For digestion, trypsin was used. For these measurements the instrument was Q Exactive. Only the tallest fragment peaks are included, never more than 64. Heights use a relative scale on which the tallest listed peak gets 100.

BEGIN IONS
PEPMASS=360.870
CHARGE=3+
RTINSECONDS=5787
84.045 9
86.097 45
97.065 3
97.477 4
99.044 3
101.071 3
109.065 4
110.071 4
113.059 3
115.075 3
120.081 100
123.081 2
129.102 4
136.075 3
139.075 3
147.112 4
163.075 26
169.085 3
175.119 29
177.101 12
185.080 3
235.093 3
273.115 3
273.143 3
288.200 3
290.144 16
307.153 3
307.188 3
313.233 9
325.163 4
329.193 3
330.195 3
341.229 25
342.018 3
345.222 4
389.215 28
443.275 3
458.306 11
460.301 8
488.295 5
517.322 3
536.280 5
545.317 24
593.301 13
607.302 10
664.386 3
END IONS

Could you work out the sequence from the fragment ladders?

Neutral mass 1079.588 Da (precursor m/z 360.870, 3+).

y series (read from the C-terminus; start 19.018, water plus a proton):
y1 175.119: +156.101 = R
y2 290.144: +115.025 = D
y3 389.215: +99.071 = V
y4 536.280: +147.065 = F
y5 593.301: +57.021 = G
Gap between the last y ion and the whole peptide (MH+): 487.29 = a gap (residues unknown)

b ladder, starting at 1.007 for a proton, read from the N-terminus:
b? 341.229: +340.222 = a gap (residues unknown)
b? 488.295: +147.066 = F
b? 545.317: +57.022 = G

Together the steps give <340.222>FGFVDR, with each open stretch written as its mass.

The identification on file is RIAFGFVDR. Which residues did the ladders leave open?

The gap of 340.222 is RIA, calculated 340.222.
Total: 1079.588 Da calculated, 1079.588 Da from the precursor.

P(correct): 99%
Labelled peaks:
175.119,y1
290.144,y2
389.215,y3
536.280,y4
593.301,y5
341.229,b3
488.295,b4
545.317,b5
273.115,y2-NH3
313.233,a3
460.301,a4
517.322,a5
86.097,immonium L/I
120.081,immonium F